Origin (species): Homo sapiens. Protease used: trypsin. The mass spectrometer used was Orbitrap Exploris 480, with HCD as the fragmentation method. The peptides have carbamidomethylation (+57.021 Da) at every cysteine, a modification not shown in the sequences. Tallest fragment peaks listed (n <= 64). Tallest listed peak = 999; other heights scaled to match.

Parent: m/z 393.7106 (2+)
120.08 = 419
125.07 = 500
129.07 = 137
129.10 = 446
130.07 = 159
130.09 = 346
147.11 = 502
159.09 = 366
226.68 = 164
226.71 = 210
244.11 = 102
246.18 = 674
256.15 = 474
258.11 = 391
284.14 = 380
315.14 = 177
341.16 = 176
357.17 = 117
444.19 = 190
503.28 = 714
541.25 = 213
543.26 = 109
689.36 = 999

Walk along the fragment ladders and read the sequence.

A precursor at m/z 393.7106 with charge 2+ means a neutral mass of 785.407 Da.

From the C-terminus, the y series, with water plus one proton (19.018) as its origin:
y1 147.11: +128.09 = K
y2 246.18: +99.07 = V
y 503.28: +257.10 = maybe A + W, or C(+57.02) + P, or E + Q; order not shown
y 689.36: +186.08 = W
Remainder from the last y ion to MH+: 97.05 = P

b series | from N-terminus | start H+ (1.007):
b2 284.14: +283.13 = maybe P + W; order not shown
b3 341.16: +57.02 = G
b5 541.25: +200.09 = maybe A + E; order not shown
Last b -> MH+ - H2O (whole peptide): 227.15 = maybe A + R, or K + V; order not shown

What the steps support is PWG<200.09>VK; they leave the rest open.

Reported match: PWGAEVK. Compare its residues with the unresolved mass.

Gap 200.09 -> AE (200.080)
Calculated mass 785.407 Da; observed 785.407 Da.

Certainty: very strong, 98%
Fragment annotation: 129.07 internal GA, 129.10 y1-H2O+, 130.09 y1-NH3+, 147.11 y1+, 159.09 imm W, 244.11 internal WG, 246.18 y2+, 256.15 a2+, 258.11 internal GAE, 284.14 b2+, 315.14 internal WGA, 341.16 b3+, 444.19 internal WGAE, 503.28 y5+, 541.25 b5+, 689.36 y6+